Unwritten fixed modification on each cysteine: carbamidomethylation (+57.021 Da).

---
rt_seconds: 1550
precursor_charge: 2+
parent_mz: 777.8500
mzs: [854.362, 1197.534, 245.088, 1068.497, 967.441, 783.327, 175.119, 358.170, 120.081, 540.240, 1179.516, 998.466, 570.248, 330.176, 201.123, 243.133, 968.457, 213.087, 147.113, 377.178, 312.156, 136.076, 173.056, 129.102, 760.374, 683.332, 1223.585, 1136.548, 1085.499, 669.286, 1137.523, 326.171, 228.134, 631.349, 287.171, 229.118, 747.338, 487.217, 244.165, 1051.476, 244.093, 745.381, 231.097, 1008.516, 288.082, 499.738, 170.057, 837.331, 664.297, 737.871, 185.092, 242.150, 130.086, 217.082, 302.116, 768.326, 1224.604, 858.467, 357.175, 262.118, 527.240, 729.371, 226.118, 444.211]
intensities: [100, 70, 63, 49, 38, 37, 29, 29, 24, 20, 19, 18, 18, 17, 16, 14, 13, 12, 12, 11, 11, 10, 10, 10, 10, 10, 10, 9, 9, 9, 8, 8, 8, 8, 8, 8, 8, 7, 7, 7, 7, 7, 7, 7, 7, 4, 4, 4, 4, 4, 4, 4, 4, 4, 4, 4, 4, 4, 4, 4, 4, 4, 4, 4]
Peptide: [Carbamyl]-SGGIETIANEYSDR
Posterior probability: 0.99
Mods: carbamylation on the N-terminus
Chemical formula: C63H99N19O27
Precursor mass error: -6.6 ppm
Explained intensity: 68%
Protein's organism: Homo sapiens
Precursor neutral mass: 1553.685 Da
Order not shown by the fragments: S1-G3, S12-D13
Annotation: immonium Y at 136.08, b2-H2O at 170.06, y1 at 175.12, internal-ET-H2O at 213.09, internal-GGI at 228.13, internal-ET at 231.10, internal-IE at 243.13, internal-NE at 244.09, b3 at 245.09, a4 at 330.18, internal-GGIE at 357.18, b4 at 358.17, y3 at 377.18, b5 at 487.22, y4 at 540.24, b6-H2O at 570.25, y5 at 669.29, b7-H2O at 683.33, y6 at 783.33, y7-NH3 at 837.33, y7 at 854.36, y8 at 967.44, y9-NH3 at 1051.48, y9 at 1068.50, y10-H2O at 1179.52, y10 at 1197.53

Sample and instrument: Source species: Homo sapiens. The sample: run type: fraction series; strain: HEK293; material: cells; fraction: 03. Proteolysis: trypsin. The fragmentation method was HCD.